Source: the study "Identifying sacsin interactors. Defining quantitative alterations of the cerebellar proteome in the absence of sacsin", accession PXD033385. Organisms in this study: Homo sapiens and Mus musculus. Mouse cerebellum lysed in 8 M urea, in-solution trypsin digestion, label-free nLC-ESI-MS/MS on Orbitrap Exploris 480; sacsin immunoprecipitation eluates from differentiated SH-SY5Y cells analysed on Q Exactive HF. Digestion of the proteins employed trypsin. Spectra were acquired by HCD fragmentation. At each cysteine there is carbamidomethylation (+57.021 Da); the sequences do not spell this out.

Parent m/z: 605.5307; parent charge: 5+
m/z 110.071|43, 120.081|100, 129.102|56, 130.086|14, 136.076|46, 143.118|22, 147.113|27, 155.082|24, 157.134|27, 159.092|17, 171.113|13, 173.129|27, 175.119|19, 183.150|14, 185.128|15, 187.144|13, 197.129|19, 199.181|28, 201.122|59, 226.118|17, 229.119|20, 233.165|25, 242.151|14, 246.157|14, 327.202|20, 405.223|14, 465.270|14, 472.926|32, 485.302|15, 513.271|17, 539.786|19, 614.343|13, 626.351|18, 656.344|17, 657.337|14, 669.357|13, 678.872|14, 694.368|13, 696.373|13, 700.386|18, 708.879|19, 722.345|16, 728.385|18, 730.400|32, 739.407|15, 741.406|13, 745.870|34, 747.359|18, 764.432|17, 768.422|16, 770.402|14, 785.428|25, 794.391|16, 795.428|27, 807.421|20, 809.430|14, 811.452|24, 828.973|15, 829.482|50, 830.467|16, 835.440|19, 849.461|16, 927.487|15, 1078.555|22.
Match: HLAGVEDLLQLHELVEADIAVQAERVR
Estimated probability: 90%
Next best: none found
Monoisotopic mass: 3022.6200 Da; Matched intensity: 14%; Bonds covered: 7 of 26; Observed mass: 3022.617 Da
Annotated peaks:
m/z 110.071|43 = imm. H, 120.081|100 = ?, 129.102|56 = ?, 130.086|14 = ?, 136.076|46 = ?, 143.118|22 = ?, 147.113|27 = ?, 155.082|24 = ?, 157.134|27 = ?, 159.092|17 = ?, 171.113|13 = ?, 173.129|27 = ?, 175.119|19 = y1, 183.150|14 = ?, 185.128|15 = ?, 187.144|13 = ?, 197.129|19 = ?, 199.181|28 = ?, 201.122|59 = ?, 226.118|17 = ?, 229.119|20 = ?, 233.165|25 = ?, 242.151|14 = ?, 246.157|14 = ?, 327.202|20 = ?, 405.223|14 = ?, 465.270|14 = ?, 472.926|32 = ?, 485.302|15 = ?, 513.271|17 = ?, 539.786|19 = ?, 614.343|13 = y11++, 626.351|18 = ?, 656.344|17 = ?, 657.337|14 = ?, 669.357|13 = ?, 678.872|14 = y12++, 694.368|13 = ?, 696.373|13 = ?, 700.386|18 = ?, 708.879|19 = ?, 722.345|16 = b7, 728.385|18 = b13++, 730.400|32 = y19+++, 739.407|15 = ?, 741.406|13 = y6-NH3, 745.870|34 = ?, 747.359|18 = ?, 764.432|17 = ?, 768.422|16 = ?, 770.402|14 = ?, 785.428|25 = ?, 794.391|16 = ?, 795.428|27 = ?, 807.421|20 = ?, 809.430|14 = ?, 811.452|24 = ?, 828.973|15 = ?, 829.482|50 = ?, 830.467|16 = ?, 835.440|19 = b8, 849.461|16 = y15++, 927.487|15 = ?, 1078.555|22 = ?.